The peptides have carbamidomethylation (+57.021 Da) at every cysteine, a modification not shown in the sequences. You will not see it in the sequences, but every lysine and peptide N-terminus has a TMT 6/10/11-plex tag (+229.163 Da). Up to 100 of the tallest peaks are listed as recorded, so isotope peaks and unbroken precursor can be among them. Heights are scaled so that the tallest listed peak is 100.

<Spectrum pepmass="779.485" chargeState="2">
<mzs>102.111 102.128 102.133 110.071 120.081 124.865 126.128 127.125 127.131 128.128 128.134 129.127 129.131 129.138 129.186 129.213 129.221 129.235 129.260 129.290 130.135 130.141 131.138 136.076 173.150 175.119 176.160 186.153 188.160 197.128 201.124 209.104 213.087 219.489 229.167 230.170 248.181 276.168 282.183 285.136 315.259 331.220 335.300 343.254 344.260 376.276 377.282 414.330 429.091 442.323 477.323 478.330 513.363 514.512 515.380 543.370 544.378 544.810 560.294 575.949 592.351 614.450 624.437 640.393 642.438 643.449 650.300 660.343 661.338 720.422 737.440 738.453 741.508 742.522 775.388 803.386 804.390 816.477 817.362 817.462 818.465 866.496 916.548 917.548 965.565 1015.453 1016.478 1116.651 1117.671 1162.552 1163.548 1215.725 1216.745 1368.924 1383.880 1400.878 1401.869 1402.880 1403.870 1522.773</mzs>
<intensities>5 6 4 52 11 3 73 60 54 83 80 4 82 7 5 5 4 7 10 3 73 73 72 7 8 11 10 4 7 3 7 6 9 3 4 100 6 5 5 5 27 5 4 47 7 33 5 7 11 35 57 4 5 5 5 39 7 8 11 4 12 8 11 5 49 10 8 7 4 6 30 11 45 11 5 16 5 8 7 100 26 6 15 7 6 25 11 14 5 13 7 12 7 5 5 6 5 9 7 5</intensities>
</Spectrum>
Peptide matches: {"IVTVVPQDTK": 0.99}
Modifications: only the fixed ones | Formula: C65[13C]8H126N14[15N]2O20 | Monoisotopic mass: 1556.9543 Da | Matched intensity: 70% | Cleavages seen: 8 of 9 | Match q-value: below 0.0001 | Precursor neutral mass: 1556.955 Da | Residues whose order the peaks leave open: P6-Q7
Fragment ions: reporter = 126.128, reporter = 127.125, reporter = 127.131, reporter = 128.128, reporter = 128.134, reporter = 129.127, reporter = 129.131, reporter = 129.138, reporter = 130.135, reporter = 130.141, reporter = 131.138, internal VP = 197.128, internal VT = 201.124, whole tag = 230.170, a1 = 315.259, b1 = 343.254, b1 iso1 = 344.260, y1 = 376.276, y1 iso1 = 377.282, a2 = 414.330, b2 = 442.323, y2 = 477.323, y2 iso1 = 478.330, a3 = 515.380, b3 = 543.370, b3 iso1 = 544.378, y3 = 592.351, b4 = 642.438, b5 = 741.508, y5 = 817.462, y5 iso1 = 818.465, y8 = 1116.651, y9 = 1215.725

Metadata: The sample comes from Rattus norvegicus. Proteolysis: trypsin. Spectra from LTQ Orbitrap Elite.